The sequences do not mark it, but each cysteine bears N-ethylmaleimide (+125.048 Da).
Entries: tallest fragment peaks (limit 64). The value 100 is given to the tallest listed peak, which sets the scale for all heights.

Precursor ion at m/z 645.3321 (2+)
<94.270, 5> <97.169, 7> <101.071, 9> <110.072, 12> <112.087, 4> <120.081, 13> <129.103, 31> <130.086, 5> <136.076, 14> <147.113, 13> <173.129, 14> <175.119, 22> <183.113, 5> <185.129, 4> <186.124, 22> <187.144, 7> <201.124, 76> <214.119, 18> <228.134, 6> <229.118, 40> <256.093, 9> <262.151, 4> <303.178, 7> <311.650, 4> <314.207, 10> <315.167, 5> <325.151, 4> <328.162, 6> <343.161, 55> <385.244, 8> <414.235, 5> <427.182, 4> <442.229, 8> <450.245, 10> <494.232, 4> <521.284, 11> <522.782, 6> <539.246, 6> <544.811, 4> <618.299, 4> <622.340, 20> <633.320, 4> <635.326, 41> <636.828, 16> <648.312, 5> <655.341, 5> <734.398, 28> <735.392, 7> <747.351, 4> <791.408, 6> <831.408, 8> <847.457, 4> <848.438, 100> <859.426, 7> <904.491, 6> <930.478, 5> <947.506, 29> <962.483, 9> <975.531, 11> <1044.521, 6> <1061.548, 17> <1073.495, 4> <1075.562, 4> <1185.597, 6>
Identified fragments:
  101.071 imm Q
  112.087 imm R-NH3
  120.081 imm F
  175.119 y1
  186.124 int(NV-CO)
  201.124 a2
  214.119 int(NV)
  228.134 int(LN)
  229.118 b2
  303.178 y2
  315.167 a3
  325.151 b3-H2O
  328.162 int(NVN)
  343.161 b3
  414.235 a4
  442.229 b4
  450.245 y3
  521.284 y4
  539.246 b5-NH3
  618.299 y5-NH3
  635.326 y5
  655.341 b6
  734.398 y6
  831.408 y7-NH3
  848.438 y7
  930.478 y8-NH3
  947.506 y8
  1044.521 y9-NH3
  1061.548 y9
Top candidate: DLNVNVNAFQR - 99%
Molecular formula: C55H88N18O18
Calculated monoisotopic mass: 1288.6524 Da
Precursor mass error: -2.1 ppm
Cleavages seen: 9 of 10
From protein: V-type proton ATPase subunit a (Vha100-2, Q9VE75)
Location: 39-49
Protein's organism: Drosophila melanogaster
Order not fixed by the main ion series: D1-L2

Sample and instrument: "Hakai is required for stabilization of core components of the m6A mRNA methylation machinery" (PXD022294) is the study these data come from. In terms of species, the sample is from Drosophila melanogaster. Recorded for this sample: strain: S2R+; material: cells; genotype: control knockdown (lacZ dsRNA). Proteolysis was carried out with trypsin. Instrument: Q Exactive Plus (fragmentation by HCD).